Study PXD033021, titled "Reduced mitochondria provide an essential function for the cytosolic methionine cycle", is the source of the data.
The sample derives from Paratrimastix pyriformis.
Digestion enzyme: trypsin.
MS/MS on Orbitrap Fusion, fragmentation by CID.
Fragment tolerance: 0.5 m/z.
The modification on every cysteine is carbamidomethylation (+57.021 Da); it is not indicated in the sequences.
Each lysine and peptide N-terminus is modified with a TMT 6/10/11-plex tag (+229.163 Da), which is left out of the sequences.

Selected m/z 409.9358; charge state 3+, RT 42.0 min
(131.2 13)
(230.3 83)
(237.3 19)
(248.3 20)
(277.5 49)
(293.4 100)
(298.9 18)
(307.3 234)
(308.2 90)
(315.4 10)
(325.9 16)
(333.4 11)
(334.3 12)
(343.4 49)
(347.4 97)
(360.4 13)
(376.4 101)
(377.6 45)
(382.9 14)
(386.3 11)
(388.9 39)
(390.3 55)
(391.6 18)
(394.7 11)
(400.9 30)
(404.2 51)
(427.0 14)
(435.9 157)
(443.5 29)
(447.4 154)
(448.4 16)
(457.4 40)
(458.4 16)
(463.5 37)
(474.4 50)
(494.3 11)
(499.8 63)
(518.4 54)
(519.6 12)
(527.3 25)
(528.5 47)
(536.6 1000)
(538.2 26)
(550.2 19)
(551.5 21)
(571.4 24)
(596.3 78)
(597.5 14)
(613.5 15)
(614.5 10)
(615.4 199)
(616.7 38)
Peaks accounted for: 376.4 = y1 +K; 447.4 = y2 +A; 518.4 = y3 +A; 615.4 = y4 +P; 443.5 = y6²⁺ +NR; 343.4 = b1 +L; 457.4 = b2 +N; 307.3 = b3²⁺ +R; 448.4 = y2+i; 458.4 = b2+i; 519.6 = y3+i
What it could be:
1) LNRPAAK (0.99)
Chemical formula: C49[13C]8H100N14[15N]2O13
Calculated mass: 1226.7865 Da
Mass error: -0.7 ppm
Cleavages seen: 6 of 6
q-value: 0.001
Measured neutral mass: 1226.786 Da